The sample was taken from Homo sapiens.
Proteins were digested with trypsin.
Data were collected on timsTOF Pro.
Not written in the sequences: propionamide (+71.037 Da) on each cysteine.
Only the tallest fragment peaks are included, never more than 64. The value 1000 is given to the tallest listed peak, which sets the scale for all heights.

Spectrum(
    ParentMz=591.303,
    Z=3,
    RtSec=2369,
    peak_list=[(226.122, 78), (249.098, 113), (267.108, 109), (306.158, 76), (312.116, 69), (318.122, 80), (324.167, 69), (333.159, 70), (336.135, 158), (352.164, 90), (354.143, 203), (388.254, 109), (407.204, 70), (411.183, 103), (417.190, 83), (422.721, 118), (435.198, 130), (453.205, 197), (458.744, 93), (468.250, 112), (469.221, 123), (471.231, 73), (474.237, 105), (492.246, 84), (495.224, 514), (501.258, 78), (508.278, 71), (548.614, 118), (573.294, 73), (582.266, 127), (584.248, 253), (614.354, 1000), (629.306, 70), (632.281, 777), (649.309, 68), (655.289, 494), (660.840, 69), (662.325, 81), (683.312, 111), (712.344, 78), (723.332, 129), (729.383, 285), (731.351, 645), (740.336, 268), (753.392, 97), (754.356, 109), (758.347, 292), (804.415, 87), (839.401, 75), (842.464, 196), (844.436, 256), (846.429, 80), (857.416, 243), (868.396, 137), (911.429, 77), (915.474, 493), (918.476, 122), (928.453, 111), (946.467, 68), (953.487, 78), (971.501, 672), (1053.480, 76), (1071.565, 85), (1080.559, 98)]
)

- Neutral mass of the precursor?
  1770.887 Da [(m/z − 1.00728) × 3].

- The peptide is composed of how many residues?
  16 amino acid residues.

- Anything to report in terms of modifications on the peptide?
  The answer is no.

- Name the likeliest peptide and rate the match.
  1. EHSVFTGVAIVHCSSK - 99%

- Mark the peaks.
  495.224  y4
632.281  y5
731.351  y6
844.436  y7
422.721  y7++
915.474  y8
1071.565  y10
753.392  y14++
267.108  b2
354.143  b3
453.205  b4
758.347  b7
857.416  b8
928.453  b9
249.098  b2-H2O
336.135  b3-H2O
435.198  b4-H2O
582.266  b5-H2O
683.312  b6-H2O
740.336  b7-H2O
839.401  b8-H2O
306.158  int(HSV-H2O)
324.167  int(HSV)
411.183  int(VHC)

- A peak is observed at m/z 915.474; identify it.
  The peak at m/z 915.474 comes from y8, that is, the last 8 residues (AIVHCSSK), charge 1+.

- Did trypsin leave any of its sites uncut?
  No site was missed.